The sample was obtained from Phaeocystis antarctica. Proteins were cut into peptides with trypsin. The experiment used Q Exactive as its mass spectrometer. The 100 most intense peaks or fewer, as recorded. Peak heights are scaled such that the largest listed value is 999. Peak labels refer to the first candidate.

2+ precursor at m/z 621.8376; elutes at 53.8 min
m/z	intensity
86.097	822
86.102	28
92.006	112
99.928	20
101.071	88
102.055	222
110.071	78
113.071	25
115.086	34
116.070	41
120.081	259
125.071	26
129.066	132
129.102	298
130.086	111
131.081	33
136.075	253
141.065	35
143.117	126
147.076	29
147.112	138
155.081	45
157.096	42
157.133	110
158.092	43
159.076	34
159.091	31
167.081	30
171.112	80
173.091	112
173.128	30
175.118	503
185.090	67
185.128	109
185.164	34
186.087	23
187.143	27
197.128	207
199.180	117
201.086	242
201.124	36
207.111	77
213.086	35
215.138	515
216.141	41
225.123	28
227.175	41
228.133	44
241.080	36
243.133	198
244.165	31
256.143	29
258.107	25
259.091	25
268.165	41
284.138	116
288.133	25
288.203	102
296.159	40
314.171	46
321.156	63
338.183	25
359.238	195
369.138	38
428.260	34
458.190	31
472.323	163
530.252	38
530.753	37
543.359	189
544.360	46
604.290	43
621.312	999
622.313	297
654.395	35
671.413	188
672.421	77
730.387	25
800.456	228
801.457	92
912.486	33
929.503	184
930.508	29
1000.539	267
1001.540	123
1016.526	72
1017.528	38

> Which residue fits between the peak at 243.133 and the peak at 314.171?
They sit 71.038 apart, and that matches alanine (A) (residue mass 71.037).

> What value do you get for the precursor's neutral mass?
Mass (neutral) 1241.661 Da, computed as (m/z − 1.00728) × 2.

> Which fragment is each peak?
175.12 y1, 288.20 y2, 359.24 y3, 472.32 y4, 543.36 y5, 671.41 y6, 800.46 y7, 929.50 y8, 1000.54 y9, 243.13 b2, 314.17 b3, 158.09 y1-NH3, 654.40 y6-NH3, 225.12 b2-H2O, 296.16 b3-H2O, 102.06 a1, 215.14 a2, 157.13 internal LA-CO, 173.09 internal AE-CO, 185.13 internal LA, 201.09 internal AE, 241.08 internal EE-H2O, 258.11 internal EQ, 259.09 internal EE, 458.19 internal AEEQ, 86.10 imm. L/I, 101.07 imm. Q, 216.14 a2 isotope, 544.36 y5 isotope, 672.42 y6 isotope, 801.46 y7 isotope, 930.51 y8 isotope, 1001.54 y9 isotope

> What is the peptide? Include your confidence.
ELAEEQALALR (confidence 0.99)

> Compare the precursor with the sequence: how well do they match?
The error is -0.7 ppm relative to the theoretical m/z of 621.8381.